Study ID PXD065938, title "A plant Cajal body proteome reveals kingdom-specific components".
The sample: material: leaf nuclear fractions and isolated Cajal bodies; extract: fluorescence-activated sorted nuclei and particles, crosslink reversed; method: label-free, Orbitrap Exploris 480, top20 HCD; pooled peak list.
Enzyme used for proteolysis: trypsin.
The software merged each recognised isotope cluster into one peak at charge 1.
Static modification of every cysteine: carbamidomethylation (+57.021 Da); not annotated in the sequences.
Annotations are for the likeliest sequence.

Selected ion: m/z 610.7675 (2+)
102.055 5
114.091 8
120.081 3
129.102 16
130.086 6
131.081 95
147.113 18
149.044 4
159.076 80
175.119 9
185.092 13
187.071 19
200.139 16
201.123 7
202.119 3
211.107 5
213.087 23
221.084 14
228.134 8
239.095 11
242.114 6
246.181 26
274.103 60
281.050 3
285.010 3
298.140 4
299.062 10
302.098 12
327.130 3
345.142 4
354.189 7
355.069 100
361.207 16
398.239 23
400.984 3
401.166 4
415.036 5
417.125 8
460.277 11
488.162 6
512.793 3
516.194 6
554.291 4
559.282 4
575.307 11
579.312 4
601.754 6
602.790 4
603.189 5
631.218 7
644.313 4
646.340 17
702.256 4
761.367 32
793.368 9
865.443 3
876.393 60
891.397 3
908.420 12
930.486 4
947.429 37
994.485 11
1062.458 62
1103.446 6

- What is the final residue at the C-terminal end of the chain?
  Lysine, written K.

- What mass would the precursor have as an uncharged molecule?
  1219.520 Da, from (m/z − 1.00728) × 2.

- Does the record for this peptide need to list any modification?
  No.

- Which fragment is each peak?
  131.081: a2
159.076: b2
1062.458: y10
876.393: y8
274.103: b3
947.429: y9
761.367: y7
246.181: y2
187.071: int. AD
147.113: y1
646.340: y6
129.102: y1-H2O
361.207: y3
302.098: int. DAD
460.277: y4
575.307: y5
417.125: int. DADD
130.086: y1-NH3
401.166: int. DADV
345.142: b4
327.130: b4-H2O

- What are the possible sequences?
  SADADDADVDVK - 0.99

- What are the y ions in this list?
  y1, y2, y3, y4, y5, y6, y7, y8, y9 and y10.

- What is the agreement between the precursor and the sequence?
  The computed m/z is 610.7675; the error is therefore 0.0 ppm.

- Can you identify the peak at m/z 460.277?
  The signal at m/z 460.277 corresponds to y4, namely the last 4 residues (VDVK), charge 1+.